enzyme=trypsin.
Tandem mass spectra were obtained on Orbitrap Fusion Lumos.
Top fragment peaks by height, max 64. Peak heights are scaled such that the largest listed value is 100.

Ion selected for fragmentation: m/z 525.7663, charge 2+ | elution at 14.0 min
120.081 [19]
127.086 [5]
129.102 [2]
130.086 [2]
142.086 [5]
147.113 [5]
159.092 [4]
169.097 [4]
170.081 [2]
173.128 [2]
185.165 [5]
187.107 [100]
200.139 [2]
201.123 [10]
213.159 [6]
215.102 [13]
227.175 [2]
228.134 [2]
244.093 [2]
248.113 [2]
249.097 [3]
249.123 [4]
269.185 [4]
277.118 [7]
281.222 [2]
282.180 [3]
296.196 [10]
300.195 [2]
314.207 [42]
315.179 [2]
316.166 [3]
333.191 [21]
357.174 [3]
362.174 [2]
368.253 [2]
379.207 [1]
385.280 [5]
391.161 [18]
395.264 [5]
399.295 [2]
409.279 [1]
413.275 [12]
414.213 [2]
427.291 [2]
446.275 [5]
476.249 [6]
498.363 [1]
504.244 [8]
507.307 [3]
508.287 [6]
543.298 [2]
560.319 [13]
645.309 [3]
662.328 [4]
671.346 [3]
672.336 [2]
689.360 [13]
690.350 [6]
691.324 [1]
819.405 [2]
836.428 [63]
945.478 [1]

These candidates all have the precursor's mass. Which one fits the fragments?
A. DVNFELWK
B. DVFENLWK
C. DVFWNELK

B: DVFENLWK. b and y ion matches: 5 for A, 8 for B and 5 for C.

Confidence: high, 99%
Peak assignments: 120.081 [F immonium] | 129.102 [y1-18] | 130.086 [y1-17] | 147.113 [y1] | 159.092 [W immonium] | 187.107 [a2] | 200.139 [int NL-28] | 215.102 [b2] | 228.134 [int NL] | 244.093 [int EN] | 249.123 [int FE-28] | 277.118 [int FE] | 315.179 [y2-18] | 316.166 [y2-17] | 333.191 [y2] | 357.174 [int ENL] | 362.174 [b3] | 391.161 [int FEN] | 414.213 [int NLW] | 446.275 [y3] | 504.244 [int FENL] | 560.319 [y4] | 671.346 [y5-18] | 672.336 [y5-17] | 689.360 [y5] | 819.405 [y6-17] | 836.428 [y6]